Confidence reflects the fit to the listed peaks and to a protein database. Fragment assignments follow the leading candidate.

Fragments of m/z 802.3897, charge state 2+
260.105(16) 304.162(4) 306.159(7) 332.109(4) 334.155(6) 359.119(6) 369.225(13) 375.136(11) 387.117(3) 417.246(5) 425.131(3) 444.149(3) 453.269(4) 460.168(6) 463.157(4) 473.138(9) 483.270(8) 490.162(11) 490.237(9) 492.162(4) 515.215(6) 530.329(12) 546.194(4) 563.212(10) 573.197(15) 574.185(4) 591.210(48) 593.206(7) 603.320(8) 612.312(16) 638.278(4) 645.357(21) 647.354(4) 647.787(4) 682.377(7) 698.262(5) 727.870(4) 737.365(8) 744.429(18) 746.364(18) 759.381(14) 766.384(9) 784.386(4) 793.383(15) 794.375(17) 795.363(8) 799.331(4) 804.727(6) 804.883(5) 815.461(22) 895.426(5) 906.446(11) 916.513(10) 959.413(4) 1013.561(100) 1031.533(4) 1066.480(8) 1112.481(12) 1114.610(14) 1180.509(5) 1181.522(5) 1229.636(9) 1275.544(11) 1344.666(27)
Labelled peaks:
  1013.56 y9
  591.21 b5
  1344.67 y12
  815.46 y7
  645.36 y5
  744.43 y6
  260.11 b2
  573.20 b5-18
  793.38 p-18(2+)
  1114.61 y10
  530.33 y4
  490.16 b4
  375.14 b3
  563.21 a5
  916.51 y8
  1229.64 y11
  473.14 b4-17
  460.17 int QDDT
  359.12 int QDD
  417.25 y3
  574.19 b5-17
  304.16 y2
  727.87 y13-18(2+)
  332.11 int DDT
  959.41 b9
Putative peptide: MQDDTPTAVDLIER, 0.99
Monoisotopic mass: 1602.7559 Da
Cleavages seen: 11 of 13
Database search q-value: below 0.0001
Neutral mass: 1602.765 Da
Residues the ladder does not order: M1-Q2, E13-R14

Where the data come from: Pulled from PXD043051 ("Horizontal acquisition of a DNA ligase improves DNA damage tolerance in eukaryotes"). Sample organism: Adineta vaga. Conditions of this sample: material: whole animal soluble protein extract. Enzymatic digestion was performed using trypsin. Instrument for these spectra: timsTOF Pro.